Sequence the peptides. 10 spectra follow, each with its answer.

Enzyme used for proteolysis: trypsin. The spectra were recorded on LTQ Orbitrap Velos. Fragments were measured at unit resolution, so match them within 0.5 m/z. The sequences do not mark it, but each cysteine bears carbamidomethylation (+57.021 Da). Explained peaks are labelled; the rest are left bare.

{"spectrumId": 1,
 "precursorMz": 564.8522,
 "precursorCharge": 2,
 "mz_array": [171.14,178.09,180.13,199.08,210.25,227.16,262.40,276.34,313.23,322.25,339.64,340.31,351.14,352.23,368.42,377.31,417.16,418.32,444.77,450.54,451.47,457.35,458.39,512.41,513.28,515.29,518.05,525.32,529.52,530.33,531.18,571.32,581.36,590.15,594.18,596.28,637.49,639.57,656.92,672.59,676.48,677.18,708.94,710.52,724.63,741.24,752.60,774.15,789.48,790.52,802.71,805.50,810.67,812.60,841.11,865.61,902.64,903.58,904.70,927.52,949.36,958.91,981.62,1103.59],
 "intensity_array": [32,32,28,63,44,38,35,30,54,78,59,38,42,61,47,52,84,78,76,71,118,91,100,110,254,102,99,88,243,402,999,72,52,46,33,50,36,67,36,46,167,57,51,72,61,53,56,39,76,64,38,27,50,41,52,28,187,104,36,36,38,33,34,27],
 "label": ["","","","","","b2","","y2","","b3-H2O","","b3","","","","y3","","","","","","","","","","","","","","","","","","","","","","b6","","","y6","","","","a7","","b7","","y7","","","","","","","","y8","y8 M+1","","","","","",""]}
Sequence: LLLIDALTTR
Estimated probability: 0.90
Mass error: -1.4 ppm

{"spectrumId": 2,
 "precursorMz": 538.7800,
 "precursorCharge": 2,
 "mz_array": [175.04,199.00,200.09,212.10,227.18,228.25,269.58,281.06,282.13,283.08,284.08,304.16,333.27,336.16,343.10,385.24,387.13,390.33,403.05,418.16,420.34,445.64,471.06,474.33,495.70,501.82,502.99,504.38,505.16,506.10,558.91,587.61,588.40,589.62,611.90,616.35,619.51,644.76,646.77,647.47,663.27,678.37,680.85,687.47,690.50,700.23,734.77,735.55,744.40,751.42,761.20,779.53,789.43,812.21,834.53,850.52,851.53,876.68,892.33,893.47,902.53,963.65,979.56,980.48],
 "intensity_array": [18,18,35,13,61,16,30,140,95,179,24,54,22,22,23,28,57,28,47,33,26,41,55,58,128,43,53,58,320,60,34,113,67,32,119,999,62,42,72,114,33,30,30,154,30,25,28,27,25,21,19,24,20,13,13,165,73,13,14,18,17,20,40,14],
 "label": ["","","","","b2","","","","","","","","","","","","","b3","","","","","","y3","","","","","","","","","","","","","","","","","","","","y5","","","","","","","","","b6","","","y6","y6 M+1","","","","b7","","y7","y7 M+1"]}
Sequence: PEYVNWLR
Estimated probability: 0.90
Mass error: +0.3 ppm

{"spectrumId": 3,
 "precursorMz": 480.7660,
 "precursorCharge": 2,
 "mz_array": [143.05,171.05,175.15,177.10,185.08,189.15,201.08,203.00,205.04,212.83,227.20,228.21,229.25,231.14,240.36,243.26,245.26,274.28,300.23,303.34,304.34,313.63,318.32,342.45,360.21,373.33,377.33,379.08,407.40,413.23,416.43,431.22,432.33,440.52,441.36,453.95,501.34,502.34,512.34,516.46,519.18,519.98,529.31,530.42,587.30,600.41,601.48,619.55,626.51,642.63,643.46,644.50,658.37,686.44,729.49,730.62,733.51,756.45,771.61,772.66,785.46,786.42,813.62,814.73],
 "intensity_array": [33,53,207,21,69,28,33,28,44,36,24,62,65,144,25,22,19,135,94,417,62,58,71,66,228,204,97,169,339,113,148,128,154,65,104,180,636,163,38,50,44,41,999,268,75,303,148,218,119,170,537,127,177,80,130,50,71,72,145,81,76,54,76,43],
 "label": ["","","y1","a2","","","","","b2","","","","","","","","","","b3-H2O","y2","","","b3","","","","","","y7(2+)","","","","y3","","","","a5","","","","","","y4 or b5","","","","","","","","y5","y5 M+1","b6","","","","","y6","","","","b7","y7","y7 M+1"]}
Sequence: FGINPEKR
Estimated probability: 0.99
Mass error: -1.5 ppm

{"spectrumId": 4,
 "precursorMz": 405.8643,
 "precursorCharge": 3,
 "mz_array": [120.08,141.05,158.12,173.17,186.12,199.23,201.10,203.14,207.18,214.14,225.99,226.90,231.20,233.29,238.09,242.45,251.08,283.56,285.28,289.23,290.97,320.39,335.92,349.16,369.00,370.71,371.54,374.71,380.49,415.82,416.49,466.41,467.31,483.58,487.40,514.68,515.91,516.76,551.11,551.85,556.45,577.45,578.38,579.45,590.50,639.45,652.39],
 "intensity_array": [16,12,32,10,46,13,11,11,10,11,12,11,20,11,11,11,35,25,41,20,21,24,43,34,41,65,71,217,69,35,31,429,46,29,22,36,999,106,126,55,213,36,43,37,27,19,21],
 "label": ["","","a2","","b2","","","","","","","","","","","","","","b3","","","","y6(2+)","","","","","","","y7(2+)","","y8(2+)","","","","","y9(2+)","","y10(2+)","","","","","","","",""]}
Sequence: NAVTCGSLEHK
Estimated probability: 0.99
Mass error: -0.2 ppm

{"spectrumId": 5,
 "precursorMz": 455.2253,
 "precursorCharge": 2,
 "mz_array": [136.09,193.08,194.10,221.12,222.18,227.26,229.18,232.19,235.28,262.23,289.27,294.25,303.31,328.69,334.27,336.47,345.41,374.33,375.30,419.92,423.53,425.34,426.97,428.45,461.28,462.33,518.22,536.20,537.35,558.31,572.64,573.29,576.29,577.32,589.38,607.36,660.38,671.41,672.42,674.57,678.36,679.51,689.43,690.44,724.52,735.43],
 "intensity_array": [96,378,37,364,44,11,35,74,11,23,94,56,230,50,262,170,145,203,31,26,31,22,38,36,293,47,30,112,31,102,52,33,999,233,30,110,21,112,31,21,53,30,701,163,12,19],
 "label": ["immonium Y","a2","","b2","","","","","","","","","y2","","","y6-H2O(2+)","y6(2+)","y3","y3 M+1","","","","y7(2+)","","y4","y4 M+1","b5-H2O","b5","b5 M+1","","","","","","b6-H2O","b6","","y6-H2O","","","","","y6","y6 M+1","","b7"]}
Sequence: GYDLSAQR
Estimated probability: 0.99
Mass error: +0.9 ppm

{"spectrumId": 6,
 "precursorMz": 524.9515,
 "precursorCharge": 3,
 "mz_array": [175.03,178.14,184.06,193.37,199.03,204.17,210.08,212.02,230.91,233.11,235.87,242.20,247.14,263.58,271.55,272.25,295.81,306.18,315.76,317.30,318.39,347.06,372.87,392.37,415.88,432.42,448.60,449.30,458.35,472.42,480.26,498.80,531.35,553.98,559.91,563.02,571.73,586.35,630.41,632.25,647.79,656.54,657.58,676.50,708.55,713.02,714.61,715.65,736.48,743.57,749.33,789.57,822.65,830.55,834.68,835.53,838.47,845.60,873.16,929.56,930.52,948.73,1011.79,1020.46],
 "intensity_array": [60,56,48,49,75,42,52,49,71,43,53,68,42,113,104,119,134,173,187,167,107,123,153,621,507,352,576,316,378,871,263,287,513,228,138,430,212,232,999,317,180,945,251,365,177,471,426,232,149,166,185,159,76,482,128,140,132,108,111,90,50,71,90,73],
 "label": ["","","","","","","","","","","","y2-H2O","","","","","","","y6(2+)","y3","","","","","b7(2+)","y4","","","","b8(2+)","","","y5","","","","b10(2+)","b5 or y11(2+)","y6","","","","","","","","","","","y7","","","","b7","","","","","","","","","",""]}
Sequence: MRNALDEIVVDGIK
Estimated probability: 0.99
Mass error: -0.9 ppm

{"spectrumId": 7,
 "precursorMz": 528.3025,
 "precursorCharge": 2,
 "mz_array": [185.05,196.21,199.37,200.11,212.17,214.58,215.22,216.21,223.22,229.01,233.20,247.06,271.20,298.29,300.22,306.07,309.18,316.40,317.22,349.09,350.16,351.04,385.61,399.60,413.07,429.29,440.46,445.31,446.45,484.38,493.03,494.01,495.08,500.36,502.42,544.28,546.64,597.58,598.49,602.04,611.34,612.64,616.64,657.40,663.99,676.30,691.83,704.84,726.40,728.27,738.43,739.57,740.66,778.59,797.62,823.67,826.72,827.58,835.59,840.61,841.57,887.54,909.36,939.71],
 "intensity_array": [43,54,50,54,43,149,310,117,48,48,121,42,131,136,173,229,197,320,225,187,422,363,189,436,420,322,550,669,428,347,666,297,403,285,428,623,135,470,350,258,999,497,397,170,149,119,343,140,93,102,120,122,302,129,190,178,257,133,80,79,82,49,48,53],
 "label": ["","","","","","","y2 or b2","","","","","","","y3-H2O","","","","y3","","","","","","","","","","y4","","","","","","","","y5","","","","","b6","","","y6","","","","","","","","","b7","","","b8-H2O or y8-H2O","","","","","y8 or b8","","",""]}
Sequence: VDALLVETPV
Estimated probability: 0.99
Mass error: -0.5 ppm

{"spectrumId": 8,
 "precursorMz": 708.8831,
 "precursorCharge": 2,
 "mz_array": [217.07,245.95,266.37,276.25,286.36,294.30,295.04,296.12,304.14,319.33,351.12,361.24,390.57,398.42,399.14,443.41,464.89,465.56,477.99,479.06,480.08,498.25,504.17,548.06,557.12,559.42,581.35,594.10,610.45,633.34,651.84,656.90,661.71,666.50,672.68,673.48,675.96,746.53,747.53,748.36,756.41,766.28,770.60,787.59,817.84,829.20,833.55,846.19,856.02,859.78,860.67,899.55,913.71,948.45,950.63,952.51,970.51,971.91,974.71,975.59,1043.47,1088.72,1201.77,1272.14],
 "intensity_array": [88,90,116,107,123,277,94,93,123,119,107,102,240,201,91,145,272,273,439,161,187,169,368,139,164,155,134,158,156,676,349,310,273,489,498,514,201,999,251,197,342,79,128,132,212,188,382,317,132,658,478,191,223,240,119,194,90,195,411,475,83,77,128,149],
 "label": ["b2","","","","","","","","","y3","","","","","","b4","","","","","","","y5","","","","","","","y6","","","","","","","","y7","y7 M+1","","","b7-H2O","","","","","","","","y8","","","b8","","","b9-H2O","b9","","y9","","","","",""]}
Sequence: TDLLDILEGQTAK
Estimated probability: 0.99
Mass error: +0.6 ppm

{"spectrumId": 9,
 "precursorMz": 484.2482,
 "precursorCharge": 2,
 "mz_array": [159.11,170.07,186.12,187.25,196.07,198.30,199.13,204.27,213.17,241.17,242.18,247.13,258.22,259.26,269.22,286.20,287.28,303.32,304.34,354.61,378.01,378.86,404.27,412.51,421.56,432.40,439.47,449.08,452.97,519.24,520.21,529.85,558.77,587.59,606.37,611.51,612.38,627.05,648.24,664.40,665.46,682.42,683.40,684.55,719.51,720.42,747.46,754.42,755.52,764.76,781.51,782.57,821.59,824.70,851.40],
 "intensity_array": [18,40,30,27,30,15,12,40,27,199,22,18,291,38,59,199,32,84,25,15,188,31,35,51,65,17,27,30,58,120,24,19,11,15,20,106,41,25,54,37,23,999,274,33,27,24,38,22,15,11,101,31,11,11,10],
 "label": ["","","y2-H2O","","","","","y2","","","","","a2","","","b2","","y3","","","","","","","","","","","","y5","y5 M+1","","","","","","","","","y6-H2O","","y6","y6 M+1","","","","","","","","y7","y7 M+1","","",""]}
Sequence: WVYTDVGK
Estimated probability: 0.99
Mass error: +0.8 ppm

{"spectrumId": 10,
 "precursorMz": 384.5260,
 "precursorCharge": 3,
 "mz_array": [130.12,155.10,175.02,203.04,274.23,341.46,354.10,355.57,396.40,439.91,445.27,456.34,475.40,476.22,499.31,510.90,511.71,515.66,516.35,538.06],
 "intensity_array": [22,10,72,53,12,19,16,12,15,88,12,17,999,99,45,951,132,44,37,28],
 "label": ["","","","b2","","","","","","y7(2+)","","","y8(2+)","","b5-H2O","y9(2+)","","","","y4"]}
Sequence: MAASRPYAER
Estimated probability: 0.99
Mass error: +0.7 ppm